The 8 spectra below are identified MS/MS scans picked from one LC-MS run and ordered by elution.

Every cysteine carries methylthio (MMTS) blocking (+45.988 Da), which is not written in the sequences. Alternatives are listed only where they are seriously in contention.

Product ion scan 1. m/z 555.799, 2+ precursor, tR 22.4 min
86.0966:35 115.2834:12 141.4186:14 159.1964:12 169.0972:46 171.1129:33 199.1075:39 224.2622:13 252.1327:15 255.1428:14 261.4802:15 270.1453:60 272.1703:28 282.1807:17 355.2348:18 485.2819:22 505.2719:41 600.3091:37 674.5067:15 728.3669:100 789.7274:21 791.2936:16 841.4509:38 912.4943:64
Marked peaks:
- y2, 272.1703
- y4, 485.2819
- y5, 600.3091
- y6, 728.3669
- y7, 841.4509
- y8, 912.4943
- y9 2+, 505.2719
- b2, 199.1075
- b3, 270.1453
- y2-NH3, 255.1428
- b3-H2O, 252.1327
- a2, 171.1129
- int PA, 169.0972
- int PAI, 282.1807
- imm L/I, 86.0966
Suggested sequence: TPAIQDNVPR
Match probability: 0.99

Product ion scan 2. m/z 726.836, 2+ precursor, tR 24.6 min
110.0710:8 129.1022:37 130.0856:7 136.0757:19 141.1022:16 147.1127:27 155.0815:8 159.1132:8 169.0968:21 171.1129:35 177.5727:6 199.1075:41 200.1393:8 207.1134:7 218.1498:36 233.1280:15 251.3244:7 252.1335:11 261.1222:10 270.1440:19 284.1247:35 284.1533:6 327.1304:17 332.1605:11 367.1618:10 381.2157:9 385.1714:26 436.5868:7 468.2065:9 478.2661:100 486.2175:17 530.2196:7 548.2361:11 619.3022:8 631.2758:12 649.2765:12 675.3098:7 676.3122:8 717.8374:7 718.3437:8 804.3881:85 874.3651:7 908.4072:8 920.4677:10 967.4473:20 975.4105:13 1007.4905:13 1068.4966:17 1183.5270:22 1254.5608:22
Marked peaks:
- y1, 147.1127
- y2, 218.1498
- y3, 381.2157
- y4, 478.2661
- y7, 804.3881
- y8, 967.4473
- y9, 1068.4966
- y10, 1183.5270
- y11, 1254.5608
- y12 2+, 676.3122
- b2, 199.1075
- b3, 270.1440
- b4, 385.1714
- b5, 486.2175
- b6, 649.2765
- b9, 975.4105
- y1-H2O, 129.1022
- y1-NH3, 130.0856
- y2-H2O, 200.1393
- b3-H2O, 252.1335
- b4-H2O, 367.1618
- b5-H2O, 468.2065
- b6-H2O, 631.2758
- a2, 171.1129
- int PA-CO, 141.1022
- int PA, 169.0968
- int YP-CO, 233.1280
- int YP, 261.1222
- int PAD, 284.1247
- int PND, 327.1304
- int PYA, 332.1605
- int PADTY, 548.2361
- imm Y, 136.0757
Suggested sequence: TPADTYPNDPYAK
Match probability: 0.99

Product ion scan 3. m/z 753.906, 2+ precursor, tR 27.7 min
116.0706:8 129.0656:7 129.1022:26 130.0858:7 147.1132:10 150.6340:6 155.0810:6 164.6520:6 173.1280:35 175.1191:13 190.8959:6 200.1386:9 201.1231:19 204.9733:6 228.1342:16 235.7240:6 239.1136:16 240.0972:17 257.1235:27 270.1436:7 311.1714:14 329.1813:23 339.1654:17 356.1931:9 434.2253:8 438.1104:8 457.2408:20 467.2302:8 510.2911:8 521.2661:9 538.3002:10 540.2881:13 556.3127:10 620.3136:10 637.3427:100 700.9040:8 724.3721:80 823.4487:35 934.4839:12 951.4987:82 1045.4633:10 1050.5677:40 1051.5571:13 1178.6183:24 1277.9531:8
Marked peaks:
- y1, 175.1191
- y5, 540.2881
- y6, 637.3427
- y7, 724.3721
- y8, 823.4487
- y9, 951.4987
- y10, 1050.5677
- y11, 1178.6183
- b2, 201.1231
- b3, 329.1813
- b4, 457.2408
- b5, 556.3127
- y6-NH3, 620.3136
- b3-H2O, 311.1714
- b5-H2O, 538.3002
- a2, 173.1280
- int PG, 155.0810
- int QV-CO, 200.1386
- int QV, 228.1342
- int QQ, 257.1235
- int SPPG, 339.1654
- int QQV, 356.1931
Suggested sequence: SLQQVQVSPPGPNR
Match probability: 0.99

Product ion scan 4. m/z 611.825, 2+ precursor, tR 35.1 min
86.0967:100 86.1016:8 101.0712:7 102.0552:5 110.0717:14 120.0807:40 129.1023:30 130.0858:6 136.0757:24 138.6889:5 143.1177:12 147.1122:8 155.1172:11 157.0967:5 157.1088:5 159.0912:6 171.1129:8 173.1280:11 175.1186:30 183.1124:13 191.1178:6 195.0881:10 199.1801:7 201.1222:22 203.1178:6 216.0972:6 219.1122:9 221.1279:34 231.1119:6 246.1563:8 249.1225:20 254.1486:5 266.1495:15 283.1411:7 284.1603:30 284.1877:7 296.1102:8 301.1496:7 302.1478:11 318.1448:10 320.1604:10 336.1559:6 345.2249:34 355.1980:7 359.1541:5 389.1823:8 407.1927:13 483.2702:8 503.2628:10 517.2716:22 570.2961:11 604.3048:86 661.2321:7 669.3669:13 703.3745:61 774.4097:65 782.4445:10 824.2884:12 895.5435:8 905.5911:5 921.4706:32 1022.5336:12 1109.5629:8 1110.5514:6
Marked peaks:
- y1, 175.1186
- y2, 246.1563
- y3, 345.2249
- y5, 517.2716
- y6, 604.3048
- y7, 703.3745
- y8, 774.4097
- y9, 921.4706
- y10, 1022.5336
- y11, 1109.5629
- b2, 201.1222
- y1-H2O, 157.1088
- b2-H2O, 183.1124
- b3-H2O, 284.1603
- a2, 173.1280
- int AV-CO, 143.1177
- int AV, 171.1129
- int FA-CO, 191.1178
- int FA, 219.1122
- int TF-CO, 221.1279
- int TF-H2O, 231.1119
- int TF, 249.1225
- int TFA-H2O, 302.1478
- int STF-H2O, 318.1448
- int TFA, 320.1604
- int STF, 336.1559
- int VSGD, 359.1541
- int STFA, 407.1927
- imm L/I, 86.0967
- imm F, 120.0807
Suggested sequence: LSTFAVSGDVAR
Match probability: 0.99

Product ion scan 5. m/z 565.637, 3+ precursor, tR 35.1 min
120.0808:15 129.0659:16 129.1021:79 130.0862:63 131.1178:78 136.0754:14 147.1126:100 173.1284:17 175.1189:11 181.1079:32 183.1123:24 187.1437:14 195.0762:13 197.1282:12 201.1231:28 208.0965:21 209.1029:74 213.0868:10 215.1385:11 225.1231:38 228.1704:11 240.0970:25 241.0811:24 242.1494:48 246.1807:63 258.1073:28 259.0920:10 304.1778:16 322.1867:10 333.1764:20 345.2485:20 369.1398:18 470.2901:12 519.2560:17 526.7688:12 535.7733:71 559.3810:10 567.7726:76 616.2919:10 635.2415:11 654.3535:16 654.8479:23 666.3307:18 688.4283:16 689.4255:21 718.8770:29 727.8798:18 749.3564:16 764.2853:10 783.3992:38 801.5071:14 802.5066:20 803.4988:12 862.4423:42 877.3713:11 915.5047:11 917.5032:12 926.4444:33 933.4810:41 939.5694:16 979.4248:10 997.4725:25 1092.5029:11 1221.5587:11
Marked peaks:
- y1, 147.1126
- y2, 246.1807
- y3, 345.2485
- y3 2+, 173.1284
- y5, 559.3810
- y6, 688.4283
- y7, 801.5071
- b2, 242.1494
- y1-H2O, 129.1021
- y1-NH3, 130.0862
- y2-H2O, 228.1704
- b2-NH3, 225.1231
- b7-NH3, 877.3713
Suggested sequence: LQEQEEHIETLVVK
Match probability: 0.99

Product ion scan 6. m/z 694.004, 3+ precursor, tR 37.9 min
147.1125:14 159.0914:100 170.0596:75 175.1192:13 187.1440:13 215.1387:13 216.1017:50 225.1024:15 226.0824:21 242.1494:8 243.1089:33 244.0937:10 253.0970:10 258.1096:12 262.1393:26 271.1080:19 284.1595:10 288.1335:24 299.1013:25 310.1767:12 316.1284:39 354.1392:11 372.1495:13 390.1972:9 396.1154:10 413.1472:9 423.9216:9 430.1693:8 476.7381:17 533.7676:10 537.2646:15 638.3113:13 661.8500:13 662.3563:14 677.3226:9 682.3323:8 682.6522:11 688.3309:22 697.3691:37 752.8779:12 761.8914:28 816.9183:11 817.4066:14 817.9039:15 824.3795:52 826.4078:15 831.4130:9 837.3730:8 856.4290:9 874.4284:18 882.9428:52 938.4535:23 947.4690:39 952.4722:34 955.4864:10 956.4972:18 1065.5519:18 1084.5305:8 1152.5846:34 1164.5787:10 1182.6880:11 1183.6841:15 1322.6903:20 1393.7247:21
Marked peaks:
- y1, 147.1125
- y2, 262.1393
- y3, 390.1972
- y4, 537.2646
- y5, 638.3113
- y7, 824.3795
- y8, 952.4722
- y8 2+, 476.7381
- y9, 1065.5519
- y10, 1152.5846
- y12, 1322.6903
- y12 2+, 661.8500
- y13, 1393.7247
- y13 2+, 697.3691
- y14 2+, 761.8914
- y16 2+, 882.9428
- y17 2+, 947.4690
- b2, 316.1284
- b3, 430.1693
- y14-H2O 2+, 752.8779
- y15-H2O 2+, 816.9183
- y15-NH3 2+, 817.4066
- y16-NH3 2+, 874.4284
- y17-H2O 2+, 938.4535
- b3-NH3, 413.1472
- a2, 288.1335
- prec-NH3 3+, 688.3309
- int EN-H2O, 226.0824
- int AGL, 242.1494
- int NQ, 243.1089
- int EN, 244.0937
- int QE, 258.1096
- int ENQ-H2O, 354.1392
- int ENQ, 372.1495
- imm W, 159.0914
- y12 2+ isotope, 662.3563
- y15-NH3 2+ isotope, 817.9039
Suggested sequence: WENQEAGLSIKGETFQDK
Match probability: 0.99

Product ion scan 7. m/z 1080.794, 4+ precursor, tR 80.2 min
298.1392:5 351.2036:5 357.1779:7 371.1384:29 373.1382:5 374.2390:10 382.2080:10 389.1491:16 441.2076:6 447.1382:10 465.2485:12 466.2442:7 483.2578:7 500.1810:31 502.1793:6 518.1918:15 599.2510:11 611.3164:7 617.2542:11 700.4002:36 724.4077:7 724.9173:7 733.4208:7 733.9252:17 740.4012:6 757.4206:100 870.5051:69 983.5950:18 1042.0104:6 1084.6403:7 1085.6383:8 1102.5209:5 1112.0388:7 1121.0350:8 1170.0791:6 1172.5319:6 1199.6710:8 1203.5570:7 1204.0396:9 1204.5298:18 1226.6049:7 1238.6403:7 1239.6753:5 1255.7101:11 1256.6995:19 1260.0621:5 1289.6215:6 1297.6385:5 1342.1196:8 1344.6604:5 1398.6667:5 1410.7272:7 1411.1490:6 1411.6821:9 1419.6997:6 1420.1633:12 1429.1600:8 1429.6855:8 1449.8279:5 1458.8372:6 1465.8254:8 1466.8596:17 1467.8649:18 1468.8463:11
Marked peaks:
- y3, 374.2390
- y6, 700.4002
- y7, 757.4206
- y8, 870.5051
- y9, 983.5950
- y10, 1084.6403
- y12, 1255.7101
- y14, 1465.8254
- y14 2+, 733.4208
- b3, 389.1491
- b4, 518.1918
- b5, 617.2542
- y7-NH3, 740.4012
- y14-H2O 2+, 724.4077
- y14-NH3 2+, 724.9173
- b3-H2O, 371.1384
- b4-H2O, 500.1810
- b5-H2O, 599.2510
- int QEV, 357.1779
- int PLGN, 382.2080
- int PTQN, 441.2076
- int PLGNT, 483.2578
- y10 isotope, 1085.6383
Suggested sequence: EMQEVETNLQEVVFDHLHATAFQGTPLGNTILGPTQNIK
Match probability: 0.90

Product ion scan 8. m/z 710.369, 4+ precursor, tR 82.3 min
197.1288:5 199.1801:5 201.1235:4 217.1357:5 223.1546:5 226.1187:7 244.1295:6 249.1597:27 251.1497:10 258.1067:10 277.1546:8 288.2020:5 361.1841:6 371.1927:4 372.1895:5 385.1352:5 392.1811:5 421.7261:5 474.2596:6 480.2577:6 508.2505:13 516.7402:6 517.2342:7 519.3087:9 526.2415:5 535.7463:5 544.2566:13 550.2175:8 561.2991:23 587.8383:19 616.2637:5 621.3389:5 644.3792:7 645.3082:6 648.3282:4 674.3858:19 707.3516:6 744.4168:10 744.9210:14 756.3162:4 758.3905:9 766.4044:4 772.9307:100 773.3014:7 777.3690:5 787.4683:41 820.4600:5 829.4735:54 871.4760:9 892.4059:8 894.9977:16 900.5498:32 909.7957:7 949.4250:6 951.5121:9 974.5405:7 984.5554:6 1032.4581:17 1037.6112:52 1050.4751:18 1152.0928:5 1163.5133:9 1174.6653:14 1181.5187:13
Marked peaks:
- y3, 361.1841
- y5, 561.2991
- y6, 674.3858
- y7, 787.4683
- y8, 900.5498
- y9, 1037.6112
- y9 2+, 519.3087
- y10, 1174.6653
- y10 2+, 587.8383
- y11 2+, 644.3792
- y13 2+, 744.4168
- y14 2+, 772.9307
- y15 2+, 829.4735
- y16 2+, 894.9977
- b2, 277.1546
- b3, 392.1811
- b5, 648.3282
- b7, 892.4059
- b8, 949.4250
- b9, 1050.4751
- b10, 1181.5187
- y15-H2O 2+, 820.4600
- b9-H2O, 1032.4581
- b9-H2O 2+, 516.7402
- b10-H2O, 1163.5133
- a2, 249.1597
- int IS, 201.1235
- int LH-CO, 223.1546
- int DK, 244.1295
- int LH, 251.1497
- int QE, 258.1067
- int LGAE, 371.1927
- int DKQ, 372.1895
- y13 2+ isotope, 744.9210
Suggested sequence: LYDKQEDGTMLGAELHHILISLGER
Match probability: 0.99

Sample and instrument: Organism: Diaphorina citri. The study compares protein profiles of blue and non-blue (gray and yellow) color morphs of the Asian citrus psyllid, which differ in flight capacity and in how efficiently they transmit the Huanglongbing-associated bacterium. It also asks how infection with that bacterium changes the abundance of immunity-related proteins in each morph. The enzyme used for digestion was trypsin. Spectrometer: Q Exactive.